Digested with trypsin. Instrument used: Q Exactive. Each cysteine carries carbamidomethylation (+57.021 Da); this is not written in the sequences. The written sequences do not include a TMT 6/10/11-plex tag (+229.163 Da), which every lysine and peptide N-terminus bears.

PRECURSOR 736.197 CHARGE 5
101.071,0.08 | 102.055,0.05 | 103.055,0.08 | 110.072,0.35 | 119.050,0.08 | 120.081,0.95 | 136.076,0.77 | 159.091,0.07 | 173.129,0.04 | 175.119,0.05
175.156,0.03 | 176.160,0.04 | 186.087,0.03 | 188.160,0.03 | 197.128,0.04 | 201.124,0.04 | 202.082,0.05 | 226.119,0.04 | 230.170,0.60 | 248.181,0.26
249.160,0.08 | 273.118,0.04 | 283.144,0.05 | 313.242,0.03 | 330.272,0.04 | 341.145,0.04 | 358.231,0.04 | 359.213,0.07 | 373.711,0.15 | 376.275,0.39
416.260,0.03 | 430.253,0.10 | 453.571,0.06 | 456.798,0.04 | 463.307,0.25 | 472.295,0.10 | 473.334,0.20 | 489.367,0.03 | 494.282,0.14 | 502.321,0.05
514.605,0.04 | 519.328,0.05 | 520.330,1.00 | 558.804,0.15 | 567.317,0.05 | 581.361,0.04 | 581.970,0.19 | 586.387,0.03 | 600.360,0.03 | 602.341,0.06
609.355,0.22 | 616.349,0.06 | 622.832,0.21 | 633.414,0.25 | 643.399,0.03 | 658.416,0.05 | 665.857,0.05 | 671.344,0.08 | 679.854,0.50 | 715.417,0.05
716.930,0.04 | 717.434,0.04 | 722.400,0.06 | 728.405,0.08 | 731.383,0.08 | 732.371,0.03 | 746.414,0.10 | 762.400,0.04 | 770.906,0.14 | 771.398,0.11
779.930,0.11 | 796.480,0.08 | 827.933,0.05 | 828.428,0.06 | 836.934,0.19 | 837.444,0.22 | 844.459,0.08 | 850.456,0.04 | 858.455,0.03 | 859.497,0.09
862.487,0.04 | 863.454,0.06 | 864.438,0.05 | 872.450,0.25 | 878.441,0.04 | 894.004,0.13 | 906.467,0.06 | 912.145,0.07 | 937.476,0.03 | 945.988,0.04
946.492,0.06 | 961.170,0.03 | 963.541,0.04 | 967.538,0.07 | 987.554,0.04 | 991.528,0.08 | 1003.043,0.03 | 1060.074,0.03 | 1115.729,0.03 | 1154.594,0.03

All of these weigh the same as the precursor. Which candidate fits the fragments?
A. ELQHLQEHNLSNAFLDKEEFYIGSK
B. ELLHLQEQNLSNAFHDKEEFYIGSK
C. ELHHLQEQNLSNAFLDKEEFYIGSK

C: ELHHLQEQNLSNAFLDKEEFYIGSK.

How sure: 0.99
Ion assignments: 520.330 y3 | 120.081 immonium F | 136.076 immonium Y | 230.170 intact tag | 679.854 b9++ | 376.275 y1 | 110.072 immonium H | 633.414 y4 | 463.307 y2 | 872.450 b13++ | 609.355 b3 | 622.832 b8++ | 581.970 b13+++ | 836.934 b12++ | 558.804 b7++ | 373.711 b4++ | 494.282 b6++ | 770.906 b11-H2O++ | 894.004 y11++ | 771.398 b11-NH3++ | 472.295 b2 | 746.414 b4 | 430.253 b5++ | 859.497 b5 | 101.071 immonium Q | 728.405 b4-H2O | 796.480 y5 | 671.344 b9-NH3++ | 359.213 b1 | 912.145 b19+++ | 967.538 y12++ | 946.492 b14++ iso1 | 863.454 b13-H2O++ | 453.571 b9+++ | 616.349 int KEE | 828.428 b12-NH3++ | 715.417 int LDKE | 502.321 y3-H2O | 202.082 int SN | 102.055 immonium E | 827.933 b12-H2O++ | 945.988 b14++ | 201.124 int LS | 581.361 a3 | 273.118 int SNA | 173.129 int LS-CO | 987.554 b6 | 961.170 b20+++ | 1060.074 y14++ | 186.087 int NA | 937.476 b14-NH3++